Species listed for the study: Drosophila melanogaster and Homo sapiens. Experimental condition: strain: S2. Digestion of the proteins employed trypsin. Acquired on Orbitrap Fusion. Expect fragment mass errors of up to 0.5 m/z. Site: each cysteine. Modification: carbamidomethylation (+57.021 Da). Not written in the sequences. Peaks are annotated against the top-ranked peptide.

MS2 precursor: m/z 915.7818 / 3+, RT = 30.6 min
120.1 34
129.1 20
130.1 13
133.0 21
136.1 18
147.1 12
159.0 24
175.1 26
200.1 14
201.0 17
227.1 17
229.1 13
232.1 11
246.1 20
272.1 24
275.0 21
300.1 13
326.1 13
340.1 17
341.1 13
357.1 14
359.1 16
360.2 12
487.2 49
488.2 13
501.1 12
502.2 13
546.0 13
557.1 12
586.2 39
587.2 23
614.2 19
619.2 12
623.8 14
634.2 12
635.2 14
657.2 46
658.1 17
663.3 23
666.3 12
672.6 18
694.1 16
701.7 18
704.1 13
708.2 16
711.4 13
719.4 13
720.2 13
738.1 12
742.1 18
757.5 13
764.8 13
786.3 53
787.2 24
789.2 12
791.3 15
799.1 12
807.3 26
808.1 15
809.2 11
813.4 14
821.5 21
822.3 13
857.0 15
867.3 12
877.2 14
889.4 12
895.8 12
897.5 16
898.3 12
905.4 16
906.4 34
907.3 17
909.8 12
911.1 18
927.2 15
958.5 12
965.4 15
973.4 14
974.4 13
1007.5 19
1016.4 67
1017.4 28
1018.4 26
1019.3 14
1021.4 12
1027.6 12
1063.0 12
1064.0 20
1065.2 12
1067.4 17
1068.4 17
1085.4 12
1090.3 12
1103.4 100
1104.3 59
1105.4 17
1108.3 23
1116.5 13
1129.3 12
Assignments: 175.1: y1 | 246.1: y2 | 359.1: y3 | 487.2: y4 | 586.2: y5 | 657.2: y6 | 786.3: y7 | 1016.4: y9 | 1103.4: y10 | 300.1: b2 | 557.1: b4 | 694.1: b5 | 807.3: b6 | 906.4: b7 | 1021.4: b8 | 708.2: b11(2+) | 1085.4: y10-H2O | 789.2: b6-H2O | 120.1: imm(F) | 159.0: imm(W) | 488.2: y4+i | 658.1: y6+i | 787.2: y7+i | 808.1: b6+i | 907.3: b7+i | 1017.4: y9+i | 1104.3: y10+i
Peptide: WIQEHLVDSFCNLSTEEAVQLAR
Estimated probability: 0.99
Monoisotopic mass: 2744.3228 Da
Mass error: +0.3 ppm
Share of listed intensity explained: 42%
Order not fixed by the main ion series: W1-I2, Q3-E4, S9-C11, N12-L13, T15-E16